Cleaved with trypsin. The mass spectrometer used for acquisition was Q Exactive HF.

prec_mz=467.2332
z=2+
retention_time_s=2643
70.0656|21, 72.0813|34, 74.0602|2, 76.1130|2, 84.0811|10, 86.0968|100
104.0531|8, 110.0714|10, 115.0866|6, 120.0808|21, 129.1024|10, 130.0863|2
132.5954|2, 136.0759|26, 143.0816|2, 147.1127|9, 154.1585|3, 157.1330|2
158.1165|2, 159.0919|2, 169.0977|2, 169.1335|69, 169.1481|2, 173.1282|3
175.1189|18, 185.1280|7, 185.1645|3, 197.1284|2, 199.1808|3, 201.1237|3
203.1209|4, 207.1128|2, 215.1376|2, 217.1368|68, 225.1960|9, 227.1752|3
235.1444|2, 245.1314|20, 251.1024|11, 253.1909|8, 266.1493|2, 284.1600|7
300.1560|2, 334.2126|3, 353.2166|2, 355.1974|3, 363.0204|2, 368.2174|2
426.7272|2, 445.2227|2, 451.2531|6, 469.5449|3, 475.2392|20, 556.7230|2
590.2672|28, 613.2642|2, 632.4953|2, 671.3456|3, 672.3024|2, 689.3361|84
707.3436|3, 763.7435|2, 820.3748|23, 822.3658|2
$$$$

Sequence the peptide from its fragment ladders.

Precursor (2+) at m/z 467.2332: neutral mass 932.452 Da.

Take water plus a proton (19.018) as the start and read the y series from the C-terminus:
y1 175.1189: +156.1011 = R
y3 475.2392: +300.1203 = a gap, perhaps H + Y, or N + W
y4 590.2672: +115.0280 = D
y5 689.3361: +99.0689 = V
y6 820.3748: +131.0387 = M
From the end of the y ladder to the whole peptide (MH+): 113.08 = L/I

Together the steps give LMVD[300.1203]R, with each open stretch written as its mass. Read L as L or I.

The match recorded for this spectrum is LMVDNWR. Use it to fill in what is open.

Gap 300.1203 -> NW (300.122)
Whole peptide: calculated 932.454 Da, measured 932.452.

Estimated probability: 99%
Matched peaks: imm L/I (86.0968); y_5 (689.3361); a_2 (217.1368); imm V (72.0813); y_4 (590.2672); y_6 (820.3748); b_2 (245.1314); y_3 (475.2392); y_1 (175.1189); imm M (104.0531); imm W (159.0919); y_5-NH3 (672.3024)